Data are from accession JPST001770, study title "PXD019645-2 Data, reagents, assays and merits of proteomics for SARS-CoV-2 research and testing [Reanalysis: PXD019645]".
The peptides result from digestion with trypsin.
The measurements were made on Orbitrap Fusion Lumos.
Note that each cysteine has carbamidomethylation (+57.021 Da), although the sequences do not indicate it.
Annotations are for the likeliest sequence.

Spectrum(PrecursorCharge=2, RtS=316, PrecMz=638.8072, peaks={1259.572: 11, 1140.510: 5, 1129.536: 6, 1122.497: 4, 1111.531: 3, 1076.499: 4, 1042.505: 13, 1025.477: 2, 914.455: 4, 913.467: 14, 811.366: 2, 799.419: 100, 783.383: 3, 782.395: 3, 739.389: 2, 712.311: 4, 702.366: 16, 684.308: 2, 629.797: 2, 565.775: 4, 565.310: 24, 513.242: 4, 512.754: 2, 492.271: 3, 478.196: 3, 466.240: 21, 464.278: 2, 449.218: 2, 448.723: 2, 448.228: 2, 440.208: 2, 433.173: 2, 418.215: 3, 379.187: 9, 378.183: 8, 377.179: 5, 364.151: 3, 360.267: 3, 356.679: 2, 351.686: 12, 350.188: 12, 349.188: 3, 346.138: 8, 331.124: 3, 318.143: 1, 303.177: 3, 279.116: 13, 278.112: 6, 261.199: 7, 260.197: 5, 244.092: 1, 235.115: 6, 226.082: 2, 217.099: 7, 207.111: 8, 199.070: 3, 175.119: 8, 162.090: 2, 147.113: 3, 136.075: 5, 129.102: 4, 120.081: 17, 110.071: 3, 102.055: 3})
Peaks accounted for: 102.055 [imm. E], 110.071 [imm. H], 120.081 [imm. F], 136.075 [imm. Y], 175.119 [y1], 207.111 [a2], 217.099 [b2-H2O], 226.082 [internal EN-H2O], 244.092 [internal EN], 303.177 [y2], 331.124 [internal SEN], 346.138 [b3-H2O], 351.686 [y5++], 364.151 [b3], 448.228 [y3-H2O], 448.723 [y7-NH3++], 449.218 [y3-NH3], 466.240 [y3], 478.196 [b4], 512.754 [y8-H2O++], 513.242 [y8-NH3++], 565.310 [y4], 629.797 [precursor-H2O++], 684.308 [a6], 702.366 [y5], 712.311 [b6], 782.395 [y6-NH3], 799.419 [y6], 811.366 [b7], 913.467 [y7], 1025.477 [y8-NH3], 1042.505 [y8], 1111.531 [y9-H2O], 1129.536 [y9]
Potential peptides:
* FSENPHVYQR (confidence 99%)
PTMs: none
Error: +0.2 ppm
Matched intensity: 69%
Order not shown by the fragments: none